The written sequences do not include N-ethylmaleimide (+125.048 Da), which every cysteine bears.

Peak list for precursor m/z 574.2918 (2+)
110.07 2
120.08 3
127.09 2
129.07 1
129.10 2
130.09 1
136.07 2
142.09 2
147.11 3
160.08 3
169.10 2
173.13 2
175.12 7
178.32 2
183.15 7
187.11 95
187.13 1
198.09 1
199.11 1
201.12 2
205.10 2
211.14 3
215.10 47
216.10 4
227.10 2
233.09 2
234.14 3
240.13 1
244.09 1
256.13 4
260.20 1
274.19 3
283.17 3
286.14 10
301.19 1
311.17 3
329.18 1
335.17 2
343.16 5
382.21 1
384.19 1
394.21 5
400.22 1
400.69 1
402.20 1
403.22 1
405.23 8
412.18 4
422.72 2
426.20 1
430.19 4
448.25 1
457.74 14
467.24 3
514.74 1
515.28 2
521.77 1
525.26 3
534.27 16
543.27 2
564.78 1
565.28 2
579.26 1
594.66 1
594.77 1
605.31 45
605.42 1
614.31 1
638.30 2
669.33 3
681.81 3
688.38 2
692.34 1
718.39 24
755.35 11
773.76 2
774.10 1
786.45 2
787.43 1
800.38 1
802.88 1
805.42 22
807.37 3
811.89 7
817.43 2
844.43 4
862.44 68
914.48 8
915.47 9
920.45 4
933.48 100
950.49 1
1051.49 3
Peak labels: y1+ +R at 175.12; y2+ +V at 274.19; y3+ +M at 405.23; y4+ +E at 534.27; y5+ +A at 605.31; y6+ +L at 718.39; y7+ +S at 805.42; y7++ at 403.22; y8+ +G at 862.44; y9+ +A at 933.48; y9++ at 467.24; b2+ +DV at 215.10; b3+ +A at 286.14; b4+ +G at 343.16; b5+ +S at 430.19; b6+ +L at 543.27; b7+ +A at 614.31; y7-H2O++ at 394.21; y8-H2O+ at 844.43; y8-H2O++ at 422.72; y9-H2O+ at 915.47; b5-H2O+ at 412.18; b6-H2O+ at 525.26; a2+ at 187.11; a5+ at 402.20; a6+ at 515.28; prec-H2O++ at 565.28; int(AG) at 129.07; int(SL-CO) at 173.13; int(AGS-H2O) at 198.09; int(SL) at 201.12; int(AGS) at 216.10
Sequences that fit:
* DVAGSLAEMVR | 0.99
Chemical formula: C47H82N14O17S; Monoisotopic mass: 1146.5703 Da; Error: -1.1 ppm; Cleavages seen: 9 of 10; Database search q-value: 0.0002; Observed mass: 1146.569 Da; Order taken from the database: D1-V2

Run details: Species listed for the study: Yarrowia lipolytica and Rhodotorula toruloides. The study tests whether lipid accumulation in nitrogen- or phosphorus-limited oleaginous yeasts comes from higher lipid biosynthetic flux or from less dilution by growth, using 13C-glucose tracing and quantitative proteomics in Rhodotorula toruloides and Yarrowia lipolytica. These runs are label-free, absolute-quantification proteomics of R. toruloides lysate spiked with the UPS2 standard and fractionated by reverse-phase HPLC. Experimental condition: strain: IFO0880; material: cells; method: label-free data-dependent acquisition, Orbitrap Fusion Lumos. The digestion used trypsin. Fragmentation type: HCD.